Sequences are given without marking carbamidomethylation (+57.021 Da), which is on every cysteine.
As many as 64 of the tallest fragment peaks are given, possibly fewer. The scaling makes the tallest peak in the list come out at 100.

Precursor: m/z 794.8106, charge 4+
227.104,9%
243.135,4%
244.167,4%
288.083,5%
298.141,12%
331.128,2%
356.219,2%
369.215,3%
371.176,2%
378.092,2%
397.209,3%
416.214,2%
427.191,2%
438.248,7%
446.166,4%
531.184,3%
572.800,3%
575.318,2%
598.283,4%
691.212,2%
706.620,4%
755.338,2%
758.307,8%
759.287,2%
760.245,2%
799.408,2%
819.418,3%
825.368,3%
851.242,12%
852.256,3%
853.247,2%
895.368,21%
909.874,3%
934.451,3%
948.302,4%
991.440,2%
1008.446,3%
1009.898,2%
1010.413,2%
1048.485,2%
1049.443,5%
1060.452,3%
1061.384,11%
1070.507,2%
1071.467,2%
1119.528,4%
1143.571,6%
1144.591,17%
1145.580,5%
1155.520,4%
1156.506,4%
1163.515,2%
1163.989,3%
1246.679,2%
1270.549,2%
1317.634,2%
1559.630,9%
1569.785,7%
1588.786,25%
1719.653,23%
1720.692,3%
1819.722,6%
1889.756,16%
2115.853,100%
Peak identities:
227.104	PE internal
288.083	b3
298.141	PEA internal
371.176	CPL internal
378.092	GCC internal
397.209	PEAV internal
438.248	y4
531.184	b5
598.283	y5
691.212	b6
758.307	y6
851.242	b7
895.368	y7
909.874	y14++
948.302	b8
991.440	y8-NH3
1008.446	y8
1009.898	y16++
1049.443	y17-H2O++
1061.384	b9
1155.520	y9
1163.515	y19++
1270.549	y10
1559.630	y12
1719.653	y13
1889.756	y15
2115.853	y17
Peptide matches:
- DGDWGCCPLPEAVCCEDFIHCCPHGK: 99%
Mods: only the fixed ones
Formula: C131H190N38O43S6
Error: -1.3 ppm
Explained intensity: 66%
Bond coverage: 18 of 25
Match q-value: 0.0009
Order taken from the database: D1-D3, W4-G5, C15-E16, P23-K26

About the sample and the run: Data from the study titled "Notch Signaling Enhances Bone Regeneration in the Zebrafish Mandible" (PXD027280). The sample originates from Danio rerio. Experimental condition: material: regenerating mandible tissue. The digest was prepared with trypsin. Tandem mass spectra were obtained on Q Exactive HF. The software merged each recognised isotope cluster into one peak at charge 1.